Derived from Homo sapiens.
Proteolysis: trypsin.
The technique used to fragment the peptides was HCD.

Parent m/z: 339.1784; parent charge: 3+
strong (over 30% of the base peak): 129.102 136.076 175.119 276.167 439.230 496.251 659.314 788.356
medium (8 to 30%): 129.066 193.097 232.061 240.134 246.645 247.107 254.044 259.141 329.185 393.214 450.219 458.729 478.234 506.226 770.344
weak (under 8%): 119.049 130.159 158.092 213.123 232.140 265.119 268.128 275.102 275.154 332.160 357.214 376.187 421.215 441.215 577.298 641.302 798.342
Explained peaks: y1 +R = 175.119; y2 +T = 276.167; y3 +Y = 439.230; y4 +G = 496.251; y5 +Y = 659.314; y6 +E = 788.356; y7++ +K = 458.729; b3 +VKE = 357.214; b5 +YG = 577.298; y1-NH3 = 158.092; y2-NH3 = 259.141; y5-H2O = 641.302; y6-H2O = 770.344; y7-NH3++ = 450.219; YT-H2O internal = 247.107; YT internal = 265.119; immonium Y = 136.076
Proposed peptides:
  VKEYGYTR: 99%
Modifications: none
Chemical formula: C46H70N12O14
Monoisotopic mass: 1014.5134 Da
Precursor mass error: -0.1 ppm
Protein: Acid phosphatase type 7 (ACP7, Q6ZNF0)
Location: 392-399
Neutral mass: 1014.513 Da
Stretches of unproven order: none